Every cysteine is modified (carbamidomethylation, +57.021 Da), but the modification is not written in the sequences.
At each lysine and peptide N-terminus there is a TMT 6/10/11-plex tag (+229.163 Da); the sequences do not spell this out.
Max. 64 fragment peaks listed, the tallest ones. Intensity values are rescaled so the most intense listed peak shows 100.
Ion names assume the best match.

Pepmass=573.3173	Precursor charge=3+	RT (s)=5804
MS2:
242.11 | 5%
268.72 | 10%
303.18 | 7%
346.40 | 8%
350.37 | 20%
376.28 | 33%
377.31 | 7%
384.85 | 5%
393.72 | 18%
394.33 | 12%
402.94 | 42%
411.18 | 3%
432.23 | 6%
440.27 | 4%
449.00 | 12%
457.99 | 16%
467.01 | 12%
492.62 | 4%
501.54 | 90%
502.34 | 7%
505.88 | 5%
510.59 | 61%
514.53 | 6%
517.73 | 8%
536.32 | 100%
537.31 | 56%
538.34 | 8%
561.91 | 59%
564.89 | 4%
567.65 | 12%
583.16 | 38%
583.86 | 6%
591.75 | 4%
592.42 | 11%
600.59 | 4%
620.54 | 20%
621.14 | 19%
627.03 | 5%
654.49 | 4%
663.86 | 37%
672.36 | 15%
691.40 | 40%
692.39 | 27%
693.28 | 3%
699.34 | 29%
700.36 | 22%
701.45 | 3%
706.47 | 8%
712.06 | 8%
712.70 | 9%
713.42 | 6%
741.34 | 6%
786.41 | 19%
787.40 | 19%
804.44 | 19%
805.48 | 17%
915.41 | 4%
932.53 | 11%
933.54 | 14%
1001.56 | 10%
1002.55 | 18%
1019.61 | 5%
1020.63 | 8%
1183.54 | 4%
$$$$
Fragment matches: 268.72 [y2++] | 350.37 [y3++] | 376.28 [y1] | 377.31 [y1 isotope] | 393.72 [y4++ or b5-H2O++] | 402.94 [b5++] | 457.99 [y5++ or b6-H2O++] | 467.01 [b6++] | 501.54 [b7-H2O++] | 510.59 [b7++] | 514.53 [y6++] | 536.32 [y2] | 567.65 [precursor-H2O+++] | 583.16 [b8-H2O++] | 591.75 [b8++] | 592.42 [a3] | 691.40 [b4] | 699.34 [y3] | 786.41 [y4] | 804.44 [b5] | 932.53 [b6] | 1001.56 [b7-H2O] | 1002.55 [b7-NH3] | 1019.61 [b7]
Match: NYLALQSYCK [very strong]
Modified residues: only the fixed ones; Chemical formula: C72[13C]8H126N16[15N]2O21S; Monoisotopic mass: 1716.9275 Da; Share of listed intensity explained: 57%; Backbone bonds with an ion: 6 of 9; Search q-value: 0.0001; Protein match: PHD finger protein 14 (PHF14, O94880); Residues: 510-519; Precursor neutral mass: 1716.930 Da; Order taken from the database: N1-A4

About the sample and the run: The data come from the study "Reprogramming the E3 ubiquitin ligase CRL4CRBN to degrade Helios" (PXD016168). The analysed material came from Homo sapiens. Sample conditions: run type: fraction series; strain: Jurkat; material: cells; health: T-cell acute lymphoblastic leukemia cell line; time: 4 hours; tmt channels: vehicle (DMSO) x3, ALV1 1 µM, ALV2 1 µM; fraction: 3. The protease here was trypsin. Acquisition: CID on Orbitrap Fusion Lumos. Fragment m/z values are accurate only to about 0.5.